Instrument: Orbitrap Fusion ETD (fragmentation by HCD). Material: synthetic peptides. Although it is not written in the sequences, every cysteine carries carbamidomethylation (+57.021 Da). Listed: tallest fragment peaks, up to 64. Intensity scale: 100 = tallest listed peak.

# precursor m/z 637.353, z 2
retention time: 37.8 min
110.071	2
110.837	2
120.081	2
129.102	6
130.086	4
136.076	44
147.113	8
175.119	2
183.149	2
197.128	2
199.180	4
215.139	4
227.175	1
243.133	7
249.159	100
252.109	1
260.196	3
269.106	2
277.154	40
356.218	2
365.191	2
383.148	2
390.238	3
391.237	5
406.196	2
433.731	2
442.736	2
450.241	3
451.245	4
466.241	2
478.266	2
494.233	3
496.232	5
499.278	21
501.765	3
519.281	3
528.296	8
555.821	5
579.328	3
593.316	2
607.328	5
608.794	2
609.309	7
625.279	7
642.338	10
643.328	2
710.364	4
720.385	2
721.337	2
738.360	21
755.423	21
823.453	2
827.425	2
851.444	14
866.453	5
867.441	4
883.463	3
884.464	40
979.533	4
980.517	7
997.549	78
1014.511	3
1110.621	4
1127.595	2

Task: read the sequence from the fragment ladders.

Precursor at m/z 637.353 and 2+, hence neutral mass 1272.691 Da.

y series, reading in from the C-terminus, initial value water plus a proton (19.018):
y1 147.113: +128.095 = K
y2 260.196: +113.083 = L/I
y3 391.237: +131.041 = M
y4 528.296: +137.059 = H
y5 642.338: +114.042 = N
y6 755.423: +113.085 = L/I
y7 884.464: +129.041 = E
y8 997.549: +113.085 = L/I
What remains between the final y ion and the whole peptide (MH+)? 276.15 = a mass that would fit L/I + Y

b ions in order from the N-terminus, measured from a proton (1.007):
b2 277.154: +276.147 = a mass that would fit L/I + Y
b3 390.238: +113.084 = L/I
b4 519.281: +129.043 = E
b? 883.463: +364.182 = a stretch of undetermined residues
b? 1014.511: +131.048 = M
b? 1127.595: +113.084 = L/I
MH+ minus water minus the last b ion: 128.09 = K

That gives <276.147>LELNHMLK; these steps do not settle the rest. Mass does not tell L from I, so L stands for either.

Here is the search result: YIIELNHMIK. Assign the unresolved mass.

276.147 = YI (calculated 276.147)
Total: 1272.690 Da calculated, 1272.691 Da from the precursor.

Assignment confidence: 0.99
Peak assignments:
110.071 → H immonium
129.102 → y1-H2O
130.086 → y1-NH3
136.076 → Y immonium
147.113 → y1
199.180 → II-CO internal
215.139 → IE-CO internal
227.175 → II internal
243.133 → IE internal
249.159 → a2
252.109 → NH internal
260.196 → y2
269.106 → HM internal
277.154 → b2
356.218 → IIE internal
365.191 → LNH internal
383.148 → NHM internal
390.238 → b3
391.237 → y3
442.736 → y7++
494.233 → ELNH internal
496.232 → LNHM internal
499.278 → y8++
519.281 → b4
528.296 → y4
555.821 → y9++
642.338 → y5
755.423 → y6
867.441 → y7-NH3
883.463 → b7
884.464 → y7
979.533 → y8-H2O
980.517 → y8-NH3
997.549 → y8
1014.511 → b8
1127.595 → b9